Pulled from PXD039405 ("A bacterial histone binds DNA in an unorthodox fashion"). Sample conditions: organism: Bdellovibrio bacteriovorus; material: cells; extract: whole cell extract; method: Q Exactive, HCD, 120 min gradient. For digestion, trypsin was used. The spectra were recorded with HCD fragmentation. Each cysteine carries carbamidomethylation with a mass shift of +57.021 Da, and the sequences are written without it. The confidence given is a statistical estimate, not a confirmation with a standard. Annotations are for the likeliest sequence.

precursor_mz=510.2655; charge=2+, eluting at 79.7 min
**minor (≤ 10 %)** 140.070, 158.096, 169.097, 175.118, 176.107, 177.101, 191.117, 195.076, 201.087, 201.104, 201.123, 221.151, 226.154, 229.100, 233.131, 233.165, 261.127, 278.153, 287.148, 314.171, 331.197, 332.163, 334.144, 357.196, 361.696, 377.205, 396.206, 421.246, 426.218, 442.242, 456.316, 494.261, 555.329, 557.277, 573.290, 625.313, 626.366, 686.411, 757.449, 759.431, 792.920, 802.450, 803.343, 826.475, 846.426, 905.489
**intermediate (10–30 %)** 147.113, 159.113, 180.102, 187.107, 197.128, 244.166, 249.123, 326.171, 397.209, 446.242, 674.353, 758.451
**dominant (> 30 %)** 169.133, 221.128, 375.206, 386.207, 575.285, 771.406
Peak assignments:
147.113	y1
169.097	int AP
169.133	int PV-28
197.128	int PV
201.087	int EA
201.104	int PM-28
221.128	a2
229.100	int PM
249.123	b2
261.127	y2-17
278.153	y2
326.171	int PVE
357.196	y3-18
375.206	y3
377.205	y7-18^2
386.207	y7^2
397.209	int PVEA
446.242	y4
494.261	int PVEAP
557.277	y5-18
575.285	y5
674.353	y6
771.406	y7
Sequences that fit:
#1 TFPVEAPMK: 0.99
PTMs: none
Theoretical neutral mass: 1018.5158 Da
Precursor mass error: +0.7 ppm
Bond coverage: 7 of 8
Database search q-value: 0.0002
Precursor neutral mass: 1018.516 Da
Residues the ladder does not order: T1-F2
Likely co-fragmented peptide: LM(+15.99)AELLSPK (2+, m/z 509.29): y2 244.166, y3 331.197, b3 332.163, y6 686.411, y7 757.449